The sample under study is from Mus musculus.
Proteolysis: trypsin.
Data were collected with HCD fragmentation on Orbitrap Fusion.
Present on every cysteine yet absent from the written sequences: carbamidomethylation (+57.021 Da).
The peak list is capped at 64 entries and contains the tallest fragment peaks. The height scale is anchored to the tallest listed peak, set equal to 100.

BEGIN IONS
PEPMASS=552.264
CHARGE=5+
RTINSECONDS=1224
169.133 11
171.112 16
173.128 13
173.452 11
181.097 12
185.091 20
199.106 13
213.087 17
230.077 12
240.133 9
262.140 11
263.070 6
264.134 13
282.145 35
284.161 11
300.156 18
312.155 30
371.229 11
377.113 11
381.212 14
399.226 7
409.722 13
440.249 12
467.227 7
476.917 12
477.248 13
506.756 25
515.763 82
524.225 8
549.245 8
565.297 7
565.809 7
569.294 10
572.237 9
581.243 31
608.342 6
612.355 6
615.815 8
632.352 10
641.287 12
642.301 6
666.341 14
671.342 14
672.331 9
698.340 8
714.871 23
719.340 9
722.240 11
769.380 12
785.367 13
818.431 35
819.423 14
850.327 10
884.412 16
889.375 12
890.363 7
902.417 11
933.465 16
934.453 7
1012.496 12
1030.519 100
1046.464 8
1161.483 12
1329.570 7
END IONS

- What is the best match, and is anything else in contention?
  - GGDM(+15.99)SEEKPVDPAPTTVPDGENKKDK	firm

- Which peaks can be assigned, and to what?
  171.112 internal-PT-CO; 181.097 internal-PT-H2O; 185.091 internal-DP-CO; 199.106 internal-PT; 213.087 internal-DP; 230.077 b(3); 262.140 y(2); 263.070 internal-DM(+15.99); 282.145 internal-PTT-H2O; 300.156 internal-PTT; 312.155 internal-PVD; 377.113 b(4); 381.212 y(6)++; 399.226 internal-PTTV; 409.722 y(7)++; 440.249 internal-KPVD; 476.917 y(13)+++; 477.248 y(13)+++ 13C; 506.756 y(9)-H2O++; 515.763 y(9)++; 565.297 y(10)++; 572.237 b(11)-H2O++; 581.243 b(11)++; 615.815 y(11)++; 641.287 internal-PDGENK; 666.341 y(12)++; 714.871 y(13)++; 722.240 b(7); 818.431 y(7); 850.327 b(8); 933.465 y(8); 1012.496 y(9)-H2O; 1030.519 y(9); 1161.483 b(11); 1329.570 b(13)

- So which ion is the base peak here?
  The identity of the m/z 1030.519 peak is y(9): the last 9 residues (PDGENKKDK), charge 1+.

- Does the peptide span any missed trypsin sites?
  n = 2; after K23 and K24.